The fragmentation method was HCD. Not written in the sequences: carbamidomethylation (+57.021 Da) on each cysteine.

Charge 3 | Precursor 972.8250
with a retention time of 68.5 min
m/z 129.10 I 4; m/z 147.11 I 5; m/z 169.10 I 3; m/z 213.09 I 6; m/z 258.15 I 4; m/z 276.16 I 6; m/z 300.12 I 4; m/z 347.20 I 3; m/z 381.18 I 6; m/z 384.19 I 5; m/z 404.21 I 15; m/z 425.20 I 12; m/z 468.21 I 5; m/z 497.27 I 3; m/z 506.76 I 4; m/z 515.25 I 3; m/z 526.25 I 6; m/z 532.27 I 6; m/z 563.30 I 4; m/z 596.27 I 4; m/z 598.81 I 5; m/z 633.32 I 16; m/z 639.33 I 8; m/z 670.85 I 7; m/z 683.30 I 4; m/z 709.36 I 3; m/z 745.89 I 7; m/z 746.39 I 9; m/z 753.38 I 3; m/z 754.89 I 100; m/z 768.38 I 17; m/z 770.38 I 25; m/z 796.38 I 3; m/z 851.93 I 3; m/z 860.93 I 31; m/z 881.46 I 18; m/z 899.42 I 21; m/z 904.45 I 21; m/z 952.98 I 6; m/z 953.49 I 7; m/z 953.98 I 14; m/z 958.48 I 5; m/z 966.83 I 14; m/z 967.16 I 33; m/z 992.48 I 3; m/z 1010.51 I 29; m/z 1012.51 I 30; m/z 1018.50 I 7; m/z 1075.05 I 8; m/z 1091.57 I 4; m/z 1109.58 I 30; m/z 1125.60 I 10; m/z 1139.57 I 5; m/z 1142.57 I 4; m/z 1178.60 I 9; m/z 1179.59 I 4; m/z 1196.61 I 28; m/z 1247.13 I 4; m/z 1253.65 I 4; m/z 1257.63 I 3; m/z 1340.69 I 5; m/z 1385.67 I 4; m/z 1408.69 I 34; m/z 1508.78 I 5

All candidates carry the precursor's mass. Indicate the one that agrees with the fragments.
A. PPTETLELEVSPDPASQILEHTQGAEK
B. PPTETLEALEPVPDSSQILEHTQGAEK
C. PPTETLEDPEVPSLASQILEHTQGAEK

PPTETLELEVSPDPASQILEHTQGAEK (A).

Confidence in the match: 0.99
Fragment ions:
y14^2 754.89
b13 1408.69
y16^2 860.93
y9 1012.51
b10 1109.58
b9 1010.51
b11 1196.61
y7 770.38
y17^2 904.45
y8 899.42
b8 881.46
b7 768.38
y6 633.32
y4 404.21
y18^2 953.98
b4 425.20
y10 1125.60
y14-H2O^2+i 746.39
b11-H2O 1178.60
b6 639.33
y20^2 1075.05
y12^2 670.85
y14-H2O^2 745.89
y19^2 1018.50
y5 532.27
internal PDPA 381.18
internal PD 213.09
b5 526.25
y2 276.16
y12 1340.69
y21^2 1139.57
y1 147.11
internal PDPAS 468.21
y14 1508.78
internal PASQ 384.19
y10^2 563.30
y2-H2O 258.15
y9^2 506.76
b26^2 1385.67
b10-H2O 1091.57
y11 1253.65
b21^2 1142.57
y1-H2O 129.10
internal PDPASQ 596.27
internal SPD 300.12
internal PASQI 497.27
y5-NH3 515.25
internal PA 169.10
y16-H2O^2 851.93
y3 347.20